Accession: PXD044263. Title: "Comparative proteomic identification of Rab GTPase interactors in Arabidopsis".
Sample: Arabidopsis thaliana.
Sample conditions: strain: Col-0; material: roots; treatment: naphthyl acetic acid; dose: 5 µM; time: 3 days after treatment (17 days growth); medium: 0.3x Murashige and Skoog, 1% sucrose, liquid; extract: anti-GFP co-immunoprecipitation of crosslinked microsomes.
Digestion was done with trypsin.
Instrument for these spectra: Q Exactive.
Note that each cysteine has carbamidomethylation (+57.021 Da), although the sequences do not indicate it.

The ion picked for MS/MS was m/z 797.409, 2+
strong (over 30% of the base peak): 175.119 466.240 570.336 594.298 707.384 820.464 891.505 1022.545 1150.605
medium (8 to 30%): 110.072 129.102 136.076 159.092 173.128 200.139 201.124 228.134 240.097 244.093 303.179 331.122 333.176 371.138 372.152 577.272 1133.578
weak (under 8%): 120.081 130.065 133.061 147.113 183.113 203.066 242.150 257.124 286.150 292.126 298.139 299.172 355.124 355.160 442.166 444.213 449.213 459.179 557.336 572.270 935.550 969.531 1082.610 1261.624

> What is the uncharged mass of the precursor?
Evaluating 2 × (m/z − 1.00728) gives 1592.803 Da.

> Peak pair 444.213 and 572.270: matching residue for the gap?
The residue matching the gap of 128.057 is glutamine (Q), residue mass 128.059.

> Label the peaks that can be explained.
| m/z | ion |
|---|---|
| 175.119 | y1 |
| 303.179 | y2 |
| 466.240 | y3 |
| 594.298 | y4 |
| 707.384 | y5 |
| 820.464 | y6 |
| 891.505 | y7 |
| 1022.545 | y8 |
| 1150.605 | y9 |
| 201.124 | b2 |
| 444.213 | b4 |
| 572.270 | b5 |
| 286.150 | y2-NH3 |
| 449.213 | y3-NH3 |
| 577.272 | y4-NH3 |
| 1133.578 | y9-NH3 |
| 183.113 | b2-H2O |
| 298.139 | b3-H2O |
| 173.128 | a2 |
| 203.066 | int SD |
| 242.150 | int LQ |
| 244.093 | int DQ |
| 257.124 | int QQ |
| 372.152 | int DQQ |
| 136.076 | Imm-Y |

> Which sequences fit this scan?
LSDQQMALLQYQR (99%)

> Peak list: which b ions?
b2, b4 and b5.

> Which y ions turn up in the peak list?
y1, y2, y3, y4, y5, y6, y7, y8 and y9.

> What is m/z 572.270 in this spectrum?
The annotation at m/z 572.270 is b5, which stands for the first 5 residues (LSDQQ), charge 1+.

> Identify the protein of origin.
TMEM192 family protein (At5g20580, F4K5K3), residues 206 to 218 (shared; other genes: 1).